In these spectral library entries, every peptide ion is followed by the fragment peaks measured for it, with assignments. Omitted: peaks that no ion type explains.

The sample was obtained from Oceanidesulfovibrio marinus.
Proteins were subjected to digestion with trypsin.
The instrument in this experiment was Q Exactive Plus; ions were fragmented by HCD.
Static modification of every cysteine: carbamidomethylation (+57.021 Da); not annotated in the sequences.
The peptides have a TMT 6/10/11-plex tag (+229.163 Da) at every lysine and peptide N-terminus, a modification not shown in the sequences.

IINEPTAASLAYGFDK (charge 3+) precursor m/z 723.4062
120.081	9	imm(F)
136.076	26	imm(Y)
173.128	4	internal SL-CO
181.097	18	internal PT-H2O
199.107	5	internal PT
201.123	8	internal SL
207.112	8	internal AY-CO
221.092	4	internal YG
230.170	35	whole tag
235.107	4	internal AY
254.149	4	internal ASL-H2O
272.160	6	internal ASL
292.128	4	internal AYG
315.258	4	a1
343.253	12	b1
376.275	76	y1
456.338	8	b2
491.302	42	y2
570.380	10	b3
638.370	38	y3
671.427	4	a4
695.391	100	y4
699.423	63	b4
858.453	59	y5
879.511	11	b6-H2O
897.523	17	b6
929.492	34	y6
968.560	11	b7
1039.598	10	b8
1042.577	4	y7
1108.618	38	b9-H2O
1126.629	13	b9
1129.608	5	y8
1310.749	5	b11
Estimated confidence: 99%